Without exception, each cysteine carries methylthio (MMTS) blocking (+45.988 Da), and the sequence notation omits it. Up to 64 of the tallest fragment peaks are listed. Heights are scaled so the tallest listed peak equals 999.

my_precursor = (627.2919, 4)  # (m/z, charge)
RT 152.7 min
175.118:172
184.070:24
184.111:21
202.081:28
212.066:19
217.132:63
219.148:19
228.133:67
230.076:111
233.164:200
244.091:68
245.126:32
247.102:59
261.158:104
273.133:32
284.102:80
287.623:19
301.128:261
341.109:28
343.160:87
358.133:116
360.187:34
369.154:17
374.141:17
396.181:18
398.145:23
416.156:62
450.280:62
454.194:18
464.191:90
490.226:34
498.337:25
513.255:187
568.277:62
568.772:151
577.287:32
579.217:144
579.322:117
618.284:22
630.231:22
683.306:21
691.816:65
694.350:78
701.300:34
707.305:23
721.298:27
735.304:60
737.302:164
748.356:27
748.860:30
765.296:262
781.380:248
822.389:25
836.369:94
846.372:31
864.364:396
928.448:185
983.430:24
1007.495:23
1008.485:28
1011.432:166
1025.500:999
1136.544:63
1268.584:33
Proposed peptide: YHYDWVFLNDQPFSDEFKR 99%
Formula: C119H156N28O33
Theoretical neutral mass: 2505.1390 Da
Precursor mass error: -0.2 ppm
Explained intensity: 87%
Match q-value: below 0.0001
Taxon: Saccharomyces cerevisiae
Neutral mass: 2505.138 Da
Residues whose order the peaks leave open: Y1-H2, F17-K18
Peak assignments: 175.118 y1, 202.081 internal-ND-CO, 217.132 y3-NH3++, 228.133 internal-LN, 230.076 internal-ND, 233.164 internal-FL-CO, 244.091 internal-DQ, 245.126 internal-PF, 261.158 internal-FL, 273.133 a2, 301.128 b2, 343.160 internal-LND, 358.133 internal-NDQ, 416.156 internal-HYD, 450.280 y3, 464.191 b3, 490.226 internal-FLND, 513.255 y8++, 568.277 y9-H2O++, 568.772 y9-NH3++, 577.287 y9++, 579.217 b4, 579.322 y4, 683.306 y11-NH3++, 691.816 y11++, 694.350 y5, 737.302 a5, 748.356 y12++, 748.860 y12++ 13C, 765.296 b5, 781.380 y6, 836.369 a6, 864.364 b6, 928.448 y7, 983.430 a7, 1007.495 y8-H2O, 1011.432 b7, 1025.500 y8, 1268.584 y10

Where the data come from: The origin of the sample is Saccharomyces cerevisiae. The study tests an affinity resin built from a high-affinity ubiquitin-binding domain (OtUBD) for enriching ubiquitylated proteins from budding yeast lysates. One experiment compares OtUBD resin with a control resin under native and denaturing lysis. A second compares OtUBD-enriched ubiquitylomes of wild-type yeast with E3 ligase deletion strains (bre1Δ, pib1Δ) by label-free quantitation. Recorded for this sample: material: whole cell lysate, affinity pulldown eluate; medium: YPD; time: mid-exponential phase. The peptides result from digestion with trypsin. Note that the instrument was Q Exactive.